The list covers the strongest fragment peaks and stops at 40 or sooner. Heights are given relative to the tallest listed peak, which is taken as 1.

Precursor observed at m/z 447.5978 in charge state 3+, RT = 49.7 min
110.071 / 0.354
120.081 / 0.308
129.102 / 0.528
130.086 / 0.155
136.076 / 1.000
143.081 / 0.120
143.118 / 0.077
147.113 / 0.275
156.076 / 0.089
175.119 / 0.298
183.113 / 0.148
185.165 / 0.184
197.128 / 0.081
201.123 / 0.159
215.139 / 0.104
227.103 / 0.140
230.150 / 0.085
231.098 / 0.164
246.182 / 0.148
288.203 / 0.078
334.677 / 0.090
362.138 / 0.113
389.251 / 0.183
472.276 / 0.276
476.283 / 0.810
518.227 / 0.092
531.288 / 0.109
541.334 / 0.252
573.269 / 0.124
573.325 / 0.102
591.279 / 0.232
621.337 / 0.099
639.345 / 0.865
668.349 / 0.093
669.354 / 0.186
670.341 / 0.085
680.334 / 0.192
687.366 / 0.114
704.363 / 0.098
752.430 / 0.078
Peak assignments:
m/z 147.11: y1 +K
m/z 246.18: y2 +V
m/z 472.28: y4 +PE
m/z 573.33: y5 +T
m/z 687.37: y6 +N
m/z 541.33: b5
m/z 129.10: y1-H2O
m/z 130.09: y1-NH3
m/z 669.35: y6-H2O
m/z 670.34: y6-NH3
Assignment: KLVEALNTPEVK, probability 99%
Mods: none
Matched intensity: 24%
Bond coverage: 6 of 11
Observed mass: 1339.772 Da

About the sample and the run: The peptides come from proteins digested with trypsin. Instrument: Orbitrap Exploris 480, HCD.